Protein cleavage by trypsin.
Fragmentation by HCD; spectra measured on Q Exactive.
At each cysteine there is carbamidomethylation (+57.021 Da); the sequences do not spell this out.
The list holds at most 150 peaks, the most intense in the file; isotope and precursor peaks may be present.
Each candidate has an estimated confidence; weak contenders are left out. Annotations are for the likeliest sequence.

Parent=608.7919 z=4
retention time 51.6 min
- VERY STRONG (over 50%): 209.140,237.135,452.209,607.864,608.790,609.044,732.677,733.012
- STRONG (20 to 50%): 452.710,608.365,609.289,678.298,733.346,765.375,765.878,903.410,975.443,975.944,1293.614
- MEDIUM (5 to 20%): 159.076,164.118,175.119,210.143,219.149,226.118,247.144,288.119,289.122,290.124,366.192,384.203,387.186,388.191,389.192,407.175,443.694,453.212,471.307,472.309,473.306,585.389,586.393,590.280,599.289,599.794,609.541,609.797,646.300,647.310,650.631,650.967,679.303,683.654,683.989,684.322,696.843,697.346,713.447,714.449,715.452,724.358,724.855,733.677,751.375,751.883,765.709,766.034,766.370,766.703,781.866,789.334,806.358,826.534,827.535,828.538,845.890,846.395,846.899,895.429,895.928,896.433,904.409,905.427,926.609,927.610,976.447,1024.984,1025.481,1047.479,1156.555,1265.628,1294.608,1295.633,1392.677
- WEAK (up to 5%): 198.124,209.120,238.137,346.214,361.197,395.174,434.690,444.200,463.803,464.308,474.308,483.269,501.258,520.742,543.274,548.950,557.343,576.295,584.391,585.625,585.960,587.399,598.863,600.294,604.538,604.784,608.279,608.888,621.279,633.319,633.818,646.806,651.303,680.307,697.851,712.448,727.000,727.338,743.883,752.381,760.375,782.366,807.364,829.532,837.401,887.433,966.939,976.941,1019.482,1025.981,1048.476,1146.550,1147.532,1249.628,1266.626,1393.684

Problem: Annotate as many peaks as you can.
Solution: [(175.119, "y1+"), (198.124, "PQ-CO internal"), (209.140, "a2+"), (210.143, "a2+ M+1"), (219.149, "VF-CO internal"), (226.118, "PQ internal"), (237.135, "b2+"), (238.137, "b2+ M+1"), (247.144, "VF internal"), (346.214, "VFV internal"), (366.192, "b3-H2O+"), (384.203, "b3+"), (389.192, "PPGH internal"), (407.175, "FVC internal"), (443.694, "y8-NH3++"), (444.200, "y8-NH3++ M+1"), (452.209, "y8++"), (452.710, "y8++ M+1"), (453.212, "y8++ M+2"), (483.269, "b4+"), (520.742, "y9++"), (585.625, "b15+++"), (585.960, "b15+++ M+1"), (604.538, "precursor-NH3++++"), (604.784, "precursor-NH3++++ M+1"), (608.790, "precursor++++"), (609.044, "precursor++++ M+1"), (609.289, "precursor++++ M+2"), (609.541, "precursor++++ M+3"), (621.279, "y5+"), (646.300, "y12++"), (646.806, "y12++ M+1"), (650.631, "y17+++"), (650.967, "y17+++ M+1"), (651.303, "y17+++ M+2"), (678.298, "y6+"), (679.303, "y6+ M+1"), (680.307, "y6+ M+2"), (683.654, "y18+++"), (683.989, "y18+++ M+1"), (684.322, "y18+++ M+2"), (696.843, "b12++"), (697.346, "b12++ M+1"), (697.851, "b12++ M+2"), (724.358, "y13++"), (724.855, "y13++ M+1"), (732.677, "y19+++"), (733.012, "y19+++ M+1"), (733.346, "y19+++ M+2"), (733.677, "y19+++ M+3"), (765.375, "b13++"), (765.878, "b13++ M+1"), (781.866, "y14++"), (782.366, "y14++ M+1"), (789.334, "y7-NH3+"), (806.358, "y7+"), (807.364, "y7+ M+1"), (845.890, "y15++"), (846.395, "y15++ M+1"), (846.899, "y15++ M+2"), (895.429, "y16++"), (895.928, "y16++ M+1"), (896.433, "y16++ M+2"), (903.410, "y8+"), (904.409, "y8+ M+1"), (966.939, "y17-NH3++"), (975.443, "y17++"), (975.944, "y17++ M+1"), (976.447, "y17++ M+2"), (976.941, "y17++ M+3"), (1024.984, "y18++"), (1025.481, "y18++ M+1"), (1025.981, "y18++ M+2"), (1392.677, "b12+"), (1393.684, "b12+ M+1")]

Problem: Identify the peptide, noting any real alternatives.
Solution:
1. HVFVCVQDRPPGHPQGSCAQR (prob. 99%)

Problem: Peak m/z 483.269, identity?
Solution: Assignment for m/z 483.269: b4+, i.e. the first 4 residues (HVFV), charge 1+.